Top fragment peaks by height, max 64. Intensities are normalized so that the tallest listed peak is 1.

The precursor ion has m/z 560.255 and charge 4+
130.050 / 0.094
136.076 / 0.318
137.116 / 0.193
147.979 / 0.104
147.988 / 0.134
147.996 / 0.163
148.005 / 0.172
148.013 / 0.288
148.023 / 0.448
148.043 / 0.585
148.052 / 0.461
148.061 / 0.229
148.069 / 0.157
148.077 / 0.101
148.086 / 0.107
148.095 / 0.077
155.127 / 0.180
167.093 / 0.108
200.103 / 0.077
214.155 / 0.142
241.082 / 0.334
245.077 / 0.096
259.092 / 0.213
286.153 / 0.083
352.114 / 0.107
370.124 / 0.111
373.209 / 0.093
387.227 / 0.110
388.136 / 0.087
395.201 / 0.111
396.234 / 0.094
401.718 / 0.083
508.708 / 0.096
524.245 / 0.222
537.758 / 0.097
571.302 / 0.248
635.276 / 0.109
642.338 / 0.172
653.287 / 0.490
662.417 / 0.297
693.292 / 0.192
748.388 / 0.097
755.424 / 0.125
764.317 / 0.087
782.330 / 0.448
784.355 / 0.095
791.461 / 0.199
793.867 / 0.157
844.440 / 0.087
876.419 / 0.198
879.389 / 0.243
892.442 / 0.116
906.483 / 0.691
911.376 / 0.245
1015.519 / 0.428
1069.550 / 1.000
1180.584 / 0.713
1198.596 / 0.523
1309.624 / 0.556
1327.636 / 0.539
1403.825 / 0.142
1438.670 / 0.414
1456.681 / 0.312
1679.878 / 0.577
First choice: K[+8.0142]EEEEEEEEYDEGSNLK[+8.0142]K[+8.0142] (99%)
Elemental formula: C73[13C]18H140N16[15N]6O42
Share of listed intensity explained: 56%
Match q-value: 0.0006
Protein: Malectin (MLEC, Q14165)
Taxon: Homo sapiens
Measured neutral mass: 2236.991 Da
Order taken from the database: K1-E3, G13-K17
Marked peaks:
130.050 / 0.094 (?)
136.076 / 0.318 (immonium Y)
137.116 / 0.193 (y1-H2O+)
147.979 / 0.104 (?)
147.988 / 0.134 (?)
147.996 / 0.163 (?)
148.005 / 0.172 (?)
148.013 / 0.288 (?)
148.023 / 0.448 (?)
148.043 / 0.585 (?)
148.052 / 0.461 (?)
148.061 / 0.229 (?)
148.069 / 0.157 (?)
148.077 / 0.101 (?)
148.086 / 0.107 (?)
148.095 / 0.077 (?)
155.127 / 0.180 (y1+)
167.093 / 0.108 (?)
200.103 / 0.077 (?)
214.155 / 0.142 (?)
241.082 / 0.334 (internal-EE-H2O)
245.077 / 0.096 (internal-DE)
259.092 / 0.213 (internal-EE)
286.153 / 0.083 (?)
352.114 / 0.107 (?)
370.124 / 0.111 (internal-EEE-H2O)
373.209 / 0.093 (?)
387.227 / 0.110 (y7-H2O++)
388.136 / 0.087 (internal-EEE)
395.201 / 0.111 (b3+)
396.234 / 0.094 (y7++)
401.718 / 0.083 (?)
508.708 / 0.096 (?)
524.245 / 0.222 (b4+)
537.758 / 0.097 (?)
571.302 / 0.248 (?)
635.276 / 0.109 (b5-H2O+)
642.338 / 0.172 (?)
653.287 / 0.490 (b5+)
662.417 / 0.297 (y6+)
693.292 / 0.192 (?)
748.388 / 0.097 (?)
755.424 / 0.125 (?)
764.317 / 0.087 (b6-H2O+)
782.330 / 0.448 (b6+)
784.355 / 0.095 (y13-H2O++)
791.461 / 0.199 (y7+)
793.867 / 0.157 (?)
844.440 / 0.087 (?)
876.419 / 0.198 (?)
879.389 / 0.243 (?)
892.442 / 0.116 (?)
906.483 / 0.691 (y8+)
911.376 / 0.245 (b7+)
1015.519 / 0.428 (?)
1069.550 / 1.000 (y9+)
1180.584 / 0.713 (y10-H2O+)
1198.596 / 0.523 (y10+)
1309.624 / 0.556 (y11-H2O+)
1327.636 / 0.539 (y11+)
1403.825 / 0.142 (?)
1438.670 / 0.414 (y12-H2O+)
1456.681 / 0.312 (y12+)
1679.878 / 0.577 (?)

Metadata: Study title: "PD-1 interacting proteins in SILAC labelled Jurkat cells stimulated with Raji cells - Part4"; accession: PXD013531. Source organism: Homo sapiens. Sample conditions: strain: Jurkat T cells with heavy-labelled Raji B cells; material: PD-1-OST affinity-purified complexes from cell lysate; extract: Strep-Tactin affinity purification. Digestion: trypsin. Data acquired on Orbitrap Fusion Lumos. Charge deconvolution was applied to those fragments whose charge was readable.